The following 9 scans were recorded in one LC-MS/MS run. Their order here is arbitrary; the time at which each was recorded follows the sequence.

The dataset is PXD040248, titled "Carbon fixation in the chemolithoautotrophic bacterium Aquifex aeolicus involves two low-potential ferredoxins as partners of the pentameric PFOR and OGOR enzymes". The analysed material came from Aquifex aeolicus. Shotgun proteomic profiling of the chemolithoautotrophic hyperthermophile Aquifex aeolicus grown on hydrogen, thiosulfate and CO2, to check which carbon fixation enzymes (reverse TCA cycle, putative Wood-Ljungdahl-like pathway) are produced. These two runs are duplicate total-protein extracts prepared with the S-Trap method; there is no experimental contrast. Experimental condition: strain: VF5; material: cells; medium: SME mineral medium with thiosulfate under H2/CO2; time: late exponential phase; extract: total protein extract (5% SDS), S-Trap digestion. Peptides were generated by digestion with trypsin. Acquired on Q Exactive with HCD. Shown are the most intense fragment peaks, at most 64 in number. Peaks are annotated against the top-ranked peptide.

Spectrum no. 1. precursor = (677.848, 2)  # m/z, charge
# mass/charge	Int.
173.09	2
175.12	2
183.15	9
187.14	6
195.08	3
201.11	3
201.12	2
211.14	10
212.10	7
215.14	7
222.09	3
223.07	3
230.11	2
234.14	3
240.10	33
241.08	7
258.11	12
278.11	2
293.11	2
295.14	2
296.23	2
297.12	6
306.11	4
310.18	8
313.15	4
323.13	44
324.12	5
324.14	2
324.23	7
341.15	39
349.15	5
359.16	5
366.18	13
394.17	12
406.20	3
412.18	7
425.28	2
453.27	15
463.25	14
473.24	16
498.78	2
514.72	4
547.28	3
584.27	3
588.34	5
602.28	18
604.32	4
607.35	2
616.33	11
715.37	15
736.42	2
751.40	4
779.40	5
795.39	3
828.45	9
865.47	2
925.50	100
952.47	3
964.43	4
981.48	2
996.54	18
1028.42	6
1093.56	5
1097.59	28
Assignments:
310.18: y2
473.24: y3
602.28: y4
715.37: y5
828.45: y6
925.50: y7
463.25: y7²⁺
996.54: y8
498.78: y8²⁺
1097.59: y9
258.11: b2
359.16: b3
584.27: y4-H2O
604.32: y10-H2O²⁺
240.10: b2-H2O
241.08: b2-NH3
341.15: b3-H2O
412.18: b4-H2O
230.11: a2
173.09: int TA
183.15: int PL-CO
211.14: int PL
293.11: int EY
324.23: int PLI
406.20: int IEY
453.27: int PLIE
616.33: int PLIEY
779.40: int PLIEYY
Possible peptides: {"EQTAPLIEYYK": "near certain"}
RT: 96.5 min

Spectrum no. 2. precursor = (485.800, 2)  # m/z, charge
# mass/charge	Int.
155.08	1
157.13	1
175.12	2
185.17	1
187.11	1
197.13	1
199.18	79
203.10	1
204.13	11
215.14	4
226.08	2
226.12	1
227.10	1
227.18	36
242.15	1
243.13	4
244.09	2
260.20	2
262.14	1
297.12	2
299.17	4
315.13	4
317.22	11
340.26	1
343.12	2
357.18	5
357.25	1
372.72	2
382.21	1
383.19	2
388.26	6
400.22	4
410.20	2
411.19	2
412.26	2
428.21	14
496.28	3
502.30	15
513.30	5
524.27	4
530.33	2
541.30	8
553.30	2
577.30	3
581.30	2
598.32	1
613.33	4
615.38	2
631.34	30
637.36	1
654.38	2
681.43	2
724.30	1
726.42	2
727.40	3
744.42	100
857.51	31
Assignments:
204.13: y2
317.22: y3
388.26: y4
502.30: y5
631.34: y6
744.42: y7
372.72: y7²⁺
857.51: y8
227.18: b2
340.26: b3
654.38: b6
187.11: y2-NH3
613.33: y6-H2O
726.42: y7-H2O
727.40: y7-NH3
199.18: a2
215.14: int LE-CO
226.08: int EN-H2O
242.15: int ALG
243.13: int LE
244.09: int EN
297.12: int ENA-H2O
299.17: int NAL
315.13: int ENA
357.18: int LEN
428.21: int LENA
Possible peptides: {"ILLENALGK": "near certain"}
RT: 92.4 min

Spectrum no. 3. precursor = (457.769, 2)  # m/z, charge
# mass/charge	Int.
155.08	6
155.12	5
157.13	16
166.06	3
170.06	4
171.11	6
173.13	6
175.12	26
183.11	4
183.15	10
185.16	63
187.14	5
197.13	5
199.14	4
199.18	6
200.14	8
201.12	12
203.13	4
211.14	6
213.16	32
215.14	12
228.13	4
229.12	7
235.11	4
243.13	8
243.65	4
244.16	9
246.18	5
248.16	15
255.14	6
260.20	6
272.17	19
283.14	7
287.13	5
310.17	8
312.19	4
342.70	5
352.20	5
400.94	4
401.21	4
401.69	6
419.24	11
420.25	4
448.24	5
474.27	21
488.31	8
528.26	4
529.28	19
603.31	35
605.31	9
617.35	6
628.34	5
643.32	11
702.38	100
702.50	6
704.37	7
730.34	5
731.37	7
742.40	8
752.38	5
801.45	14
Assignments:
175.12: y1
474.27: y4
603.31: y5
702.38: y6
801.45: y7
213.16: b2
287.13: y2-NH3
185.16: a2
171.11: int GI
199.14: int VV
201.12: int VE-CO
215.14: int IE-CO
229.12: int VE
243.13: int IE
Possible peptides: {"IVVEGIER": "near certain"}
RT: 64.3 min

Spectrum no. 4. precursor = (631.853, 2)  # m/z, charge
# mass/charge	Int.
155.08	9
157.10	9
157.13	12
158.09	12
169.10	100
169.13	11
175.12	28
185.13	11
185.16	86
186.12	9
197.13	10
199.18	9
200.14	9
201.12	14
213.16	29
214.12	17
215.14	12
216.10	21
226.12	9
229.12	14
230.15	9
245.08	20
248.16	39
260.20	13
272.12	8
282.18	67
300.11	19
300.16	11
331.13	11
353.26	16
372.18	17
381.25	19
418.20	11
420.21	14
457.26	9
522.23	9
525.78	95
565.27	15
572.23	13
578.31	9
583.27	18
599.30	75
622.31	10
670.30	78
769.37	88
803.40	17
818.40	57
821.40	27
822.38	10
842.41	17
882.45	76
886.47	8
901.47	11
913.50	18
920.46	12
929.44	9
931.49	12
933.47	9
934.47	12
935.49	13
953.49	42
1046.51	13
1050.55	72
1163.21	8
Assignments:
248.16: y2
420.21: y4
583.27: y5
670.30: y6
769.37: y7
882.45: y8
953.49: y9
1050.55: y10
525.78: y10²⁺
213.16: b2
381.25: b4
230.15: y2-H2O
185.16: a2
353.26: a4
157.13: int AI-CO
169.10: int PA
185.13: int AI
282.18: int IPA
Possible peptides: {"VIPAIVSYGDTK": "near certain"}
RT: 95.1 min

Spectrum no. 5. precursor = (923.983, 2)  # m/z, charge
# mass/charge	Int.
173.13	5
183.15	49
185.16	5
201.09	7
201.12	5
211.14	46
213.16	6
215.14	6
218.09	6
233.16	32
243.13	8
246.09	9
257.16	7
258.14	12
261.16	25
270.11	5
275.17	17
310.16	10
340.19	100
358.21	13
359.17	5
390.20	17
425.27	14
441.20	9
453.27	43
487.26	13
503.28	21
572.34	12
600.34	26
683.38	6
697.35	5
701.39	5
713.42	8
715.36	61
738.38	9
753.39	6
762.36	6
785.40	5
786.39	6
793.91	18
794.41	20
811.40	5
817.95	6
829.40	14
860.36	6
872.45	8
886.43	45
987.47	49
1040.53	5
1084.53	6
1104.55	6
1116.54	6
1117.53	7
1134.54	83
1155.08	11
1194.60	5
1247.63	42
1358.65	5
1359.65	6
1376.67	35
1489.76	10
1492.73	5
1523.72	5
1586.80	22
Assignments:
275.17: y2
390.20: y3
503.28: y4
715.36: y6
829.40: y7
886.43: y8
987.47: y9
1134.54: y10
1247.63: y11
1376.67: y12
1489.76: y13
1586.80: y14
793.91: y14²⁺
261.16: b2
358.21: b3
600.34: b5
713.42: b6
257.16: y2-H2O
258.14: y2-NH3
697.35: y6-H2O
1116.54: y10-H2O
1358.65: y12-H2O
1359.65: y12-NH3
233.16: a2
572.34: a5
183.15: int PL-CO
211.14: int PL
215.14: int LE-CO
243.13: int LE
340.19: int PLE
441.20: int PDLD
453.27: int PLEI
487.26: int FPLE
701.39: int PLEIFT
794.41: y14²⁺ iso1
1117.53: y10-H2O iso1
Possible peptides: {"IFPLEIFTGNPDLDQK": "near certain"}
RT: 141.4 min

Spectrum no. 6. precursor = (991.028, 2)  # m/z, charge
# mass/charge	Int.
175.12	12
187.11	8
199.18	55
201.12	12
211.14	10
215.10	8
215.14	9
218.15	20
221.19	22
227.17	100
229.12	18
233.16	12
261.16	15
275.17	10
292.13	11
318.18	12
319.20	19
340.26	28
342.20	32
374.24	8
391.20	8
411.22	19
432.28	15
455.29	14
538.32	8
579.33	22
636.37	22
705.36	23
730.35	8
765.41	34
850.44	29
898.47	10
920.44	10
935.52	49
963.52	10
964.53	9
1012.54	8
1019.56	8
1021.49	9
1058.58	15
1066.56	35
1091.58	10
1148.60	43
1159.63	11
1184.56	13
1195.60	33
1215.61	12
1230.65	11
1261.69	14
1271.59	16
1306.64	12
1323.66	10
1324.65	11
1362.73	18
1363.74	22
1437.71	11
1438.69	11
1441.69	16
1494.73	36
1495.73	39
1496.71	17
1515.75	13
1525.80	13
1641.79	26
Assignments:
218.15: y2
319.20: y3
432.28: y4
636.37: y6
765.41: y7
935.52: y9
1066.56: y10
1195.60: y11
1323.66: y12
1437.71: y13
1494.73: y14
1641.79: y15
227.17: b2
340.26: b3
201.12: y2-NH3
1306.64: y12-NH3
898.47: b8-NH3
199.18: a2
215.14: int LT
233.16: int LF-CO
261.16: int LF
318.18: int LFG
374.24: int ILF
1495.73: y14 iso1
Possible peptides: {"LILFGNQEMGIEGFLTAK": "near certain"}
Further peaks fit a co-eluting peptide: DVLTIGLSYTSQPFGEGAK (2+, m/z 992.01): b2 215.10, y3 275.17, y7 705.36, y9 920.44, y10 1021.49, y11 1184.56, y12 1271.59, y14 1441.69
RT: 142.1 min

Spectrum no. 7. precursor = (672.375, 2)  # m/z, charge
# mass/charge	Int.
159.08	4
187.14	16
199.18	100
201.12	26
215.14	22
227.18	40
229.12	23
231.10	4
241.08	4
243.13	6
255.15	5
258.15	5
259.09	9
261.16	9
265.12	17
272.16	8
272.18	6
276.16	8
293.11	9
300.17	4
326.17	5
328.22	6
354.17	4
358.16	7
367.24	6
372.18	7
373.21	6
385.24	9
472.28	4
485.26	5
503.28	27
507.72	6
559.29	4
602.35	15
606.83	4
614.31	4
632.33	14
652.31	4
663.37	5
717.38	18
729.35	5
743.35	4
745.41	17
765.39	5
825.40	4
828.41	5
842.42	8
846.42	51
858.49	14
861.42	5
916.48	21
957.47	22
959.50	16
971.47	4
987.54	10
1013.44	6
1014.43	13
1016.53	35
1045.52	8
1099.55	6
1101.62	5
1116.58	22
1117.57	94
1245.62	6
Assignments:
276.16: y2
503.28: y4
602.35: y5
717.38: y6
846.42: y7
959.50: y8
1016.53: y9
1117.57: y10
559.29: y10²⁺
227.18: b2
328.22: b3
385.24: b4
258.15: y2-H2O
828.41: y7-H2O
1099.55: y10-H2O
606.83: y11-H2O²⁺
367.24: b4-H2O
199.18: a2
663.37: p-H2O²⁺
159.08: int TG
187.14: int IT-CO
215.14: int IT
243.13: int IE
272.16: int ITG
Possible peptides: {"LITGIEDVNIEK": "near certain"}
Further peaks fit a co-eluting peptide: VEEELLEEINK (2+, m/z 672.85): b2 229.12, y2 261.16, b3 358.16, y5 632.33, y6 745.41, y7 858.49, y8 987.54, y9 1116.58, y10 1245.62
RT: 106.1 min

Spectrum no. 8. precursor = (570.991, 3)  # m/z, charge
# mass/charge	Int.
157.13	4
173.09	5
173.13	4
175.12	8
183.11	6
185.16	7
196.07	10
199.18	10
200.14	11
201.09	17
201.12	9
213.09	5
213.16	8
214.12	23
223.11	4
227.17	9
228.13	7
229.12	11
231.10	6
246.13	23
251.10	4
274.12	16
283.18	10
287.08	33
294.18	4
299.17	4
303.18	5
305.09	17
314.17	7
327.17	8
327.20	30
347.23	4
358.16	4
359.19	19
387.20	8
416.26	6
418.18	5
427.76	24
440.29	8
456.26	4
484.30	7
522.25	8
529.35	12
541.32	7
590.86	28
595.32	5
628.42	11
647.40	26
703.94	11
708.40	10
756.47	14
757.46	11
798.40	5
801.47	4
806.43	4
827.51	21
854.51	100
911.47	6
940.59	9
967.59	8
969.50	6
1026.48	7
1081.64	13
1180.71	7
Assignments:
347.23: y3
757.46: y7
854.51: y8
427.76: y8²⁺
967.59: y9
484.30: y9²⁺
1081.64: y10
541.32: y10²⁺
1180.71: y11
590.86: y11²⁺
647.40: y12²⁺
703.94: y13²⁺
305.09: b3
418.18: b4
287.08: b3-H2O
173.13: int SI-CO
183.11: int SI-H2O
185.16: int IV-CO
199.18: int LI-CO
200.14: int NL-CO
201.12: int SI
213.16: int IV
214.12: int VN
227.17: int LI
228.13: int NL
246.13: int C(+57.02)L-CO
274.12: int C(+57.02)L
283.18: int PGK
327.20: int IVN
387.20: int C(+57.02)LI
440.29: int LIVN
595.32: int PGKPQS
Possible peptides: {"GSC(+57.02)LIVNLPGKPQSIK": "near certain"}
RT: 95.0 min

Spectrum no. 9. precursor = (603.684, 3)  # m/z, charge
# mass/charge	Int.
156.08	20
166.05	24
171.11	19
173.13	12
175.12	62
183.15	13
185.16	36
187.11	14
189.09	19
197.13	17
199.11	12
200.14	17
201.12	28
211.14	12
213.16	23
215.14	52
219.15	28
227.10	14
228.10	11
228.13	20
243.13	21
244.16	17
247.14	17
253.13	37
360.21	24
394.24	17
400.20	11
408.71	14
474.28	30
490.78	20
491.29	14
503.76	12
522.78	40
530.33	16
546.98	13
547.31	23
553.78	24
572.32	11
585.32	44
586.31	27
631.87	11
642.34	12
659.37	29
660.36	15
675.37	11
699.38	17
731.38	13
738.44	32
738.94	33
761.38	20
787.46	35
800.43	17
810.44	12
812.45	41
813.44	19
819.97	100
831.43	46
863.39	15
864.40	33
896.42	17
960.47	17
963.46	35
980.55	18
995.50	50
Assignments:
175.12: y1
530.33: y4
659.37: y5
394.24: y6²⁺
631.87: y11²⁺
738.44: y13²⁺
819.97: y14²⁺
546.98: y14³⁺
171.11: b2
812.45: b8
642.34: y5-NH3
738.94: y13²⁺ iso1
Possible peptides: {"GLYGRPPAPIKEEIIR": "near certain"}
RT: 88.2 min